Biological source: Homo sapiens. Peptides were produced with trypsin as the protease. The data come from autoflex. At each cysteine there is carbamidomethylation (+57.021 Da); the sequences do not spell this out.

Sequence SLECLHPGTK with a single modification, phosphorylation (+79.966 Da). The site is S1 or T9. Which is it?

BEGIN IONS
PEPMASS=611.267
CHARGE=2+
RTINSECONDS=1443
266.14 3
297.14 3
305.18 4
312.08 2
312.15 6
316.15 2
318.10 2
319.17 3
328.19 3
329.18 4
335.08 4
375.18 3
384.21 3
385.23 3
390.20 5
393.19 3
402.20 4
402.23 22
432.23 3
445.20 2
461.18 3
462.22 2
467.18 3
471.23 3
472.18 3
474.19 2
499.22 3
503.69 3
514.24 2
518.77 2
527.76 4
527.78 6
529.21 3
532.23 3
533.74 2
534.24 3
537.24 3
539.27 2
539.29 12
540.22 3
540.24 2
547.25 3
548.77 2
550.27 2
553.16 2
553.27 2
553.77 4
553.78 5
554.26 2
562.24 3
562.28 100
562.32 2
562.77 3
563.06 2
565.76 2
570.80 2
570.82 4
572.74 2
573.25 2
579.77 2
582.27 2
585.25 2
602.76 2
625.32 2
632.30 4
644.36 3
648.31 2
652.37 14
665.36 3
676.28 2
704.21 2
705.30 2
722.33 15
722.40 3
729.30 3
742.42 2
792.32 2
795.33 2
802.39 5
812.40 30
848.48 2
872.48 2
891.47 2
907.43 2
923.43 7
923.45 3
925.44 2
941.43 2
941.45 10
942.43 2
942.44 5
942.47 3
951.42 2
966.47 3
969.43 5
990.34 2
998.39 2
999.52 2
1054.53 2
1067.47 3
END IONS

For y4 at 402.23, y6 at 652.37 and y7 at 812.40, S1 gives a match and placement on T9 gives none. S1 is the modified position, so the peptide reads S[+79.9663]LECLHPGTK.

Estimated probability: 0.99
Explained peaks:
mz,ion
305.18,y3
402.23,y4
539.29,y5
652.37,y6
812.40,y7
941.45,y8
471.23,y8++
1054.53,y9
527.76,y9++
384.21,y4-H2O
923.43,y8-H2O
462.22,y8-H2O++
312.15,b3-H3PO4
472.18,b4-H3PO4
722.33,b6-H3PO4
529.21,b9-H2O++
562.28,precursor-H3PO4++
540.22,int. ECLH